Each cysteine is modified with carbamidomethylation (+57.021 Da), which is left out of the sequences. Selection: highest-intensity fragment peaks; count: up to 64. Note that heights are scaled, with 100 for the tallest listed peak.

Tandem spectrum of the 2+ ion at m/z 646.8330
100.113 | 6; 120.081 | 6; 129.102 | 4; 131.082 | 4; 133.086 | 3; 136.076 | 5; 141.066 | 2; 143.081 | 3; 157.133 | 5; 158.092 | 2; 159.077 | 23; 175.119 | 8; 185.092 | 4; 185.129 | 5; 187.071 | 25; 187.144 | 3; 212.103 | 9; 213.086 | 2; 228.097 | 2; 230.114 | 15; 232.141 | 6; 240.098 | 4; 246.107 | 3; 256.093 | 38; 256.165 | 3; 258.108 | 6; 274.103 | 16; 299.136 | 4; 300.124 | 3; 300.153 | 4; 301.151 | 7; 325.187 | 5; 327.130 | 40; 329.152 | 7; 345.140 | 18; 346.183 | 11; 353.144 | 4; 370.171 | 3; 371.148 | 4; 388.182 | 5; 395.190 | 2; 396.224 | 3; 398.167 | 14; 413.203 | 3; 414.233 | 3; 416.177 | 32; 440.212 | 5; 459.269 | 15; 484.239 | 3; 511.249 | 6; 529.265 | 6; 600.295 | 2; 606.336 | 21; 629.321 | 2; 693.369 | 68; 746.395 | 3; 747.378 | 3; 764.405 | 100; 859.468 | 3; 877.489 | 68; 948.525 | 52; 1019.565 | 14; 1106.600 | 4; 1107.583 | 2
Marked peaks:
- 175.119: y1 +R
- 232.141: y2 +G
- 346.183: y3 +N
- 459.269: y4 +I
- 606.336: y5 +F
- 693.369: y6 +S
- 764.405: y7 +A
- 877.489: y8 +L
- 948.525: y9 +A
- 1019.565: y10 +A
- 1106.600: y11 +S
- 187.071: b2 +DA
- 274.103: b3 +S
- 345.140: b4 +A
- 416.177: b5 +A
- 529.265: b6 +L
- 600.295: b7 +A
- 158.092: y1-NH3
- 746.395: y7-H2O
- 747.378: y7-NH3
- 256.093: b3-H2O
- 327.130: b4-H2O
- 398.167: b5-H2O
- 511.249: b6-H2O
- 159.077: a2
- 246.107: a3
- 388.182: a5
- 143.081: internal-AA
- 157.133: internal-AL-CO
- 185.129: internal-AL
- 212.103: internal-ASA-H2O
- 230.114: internal-ASA
- 256.165: internal-AAL
- 301.151: internal-ASAA
- 120.081: immonium F
Ranked matches:
  DASAALASFINGR 99%
Molecular formula: C55H89N17O19
Calculated mass: 1291.6521 Da
Error: -0.5 ppm
Share of listed intensity explained: 86%
Cleavages seen: 11 of 12
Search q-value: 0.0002
Precursor neutral mass: 1291.651 Da
Residues whose order the peaks leave open: D1-A2

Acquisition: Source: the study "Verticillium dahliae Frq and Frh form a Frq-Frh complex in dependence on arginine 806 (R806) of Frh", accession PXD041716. The specimen is from Verticillium dahliae JR2. Sample conditions: strain: JR2; material: mycelium; medium: simulated xylem medium; time: 2 days; extract: GFP pull-down eluate. The protease here was trypsin. Mass spectrometer: Q Exactive HF. Note that fragments of known charge are reported as if singly charged.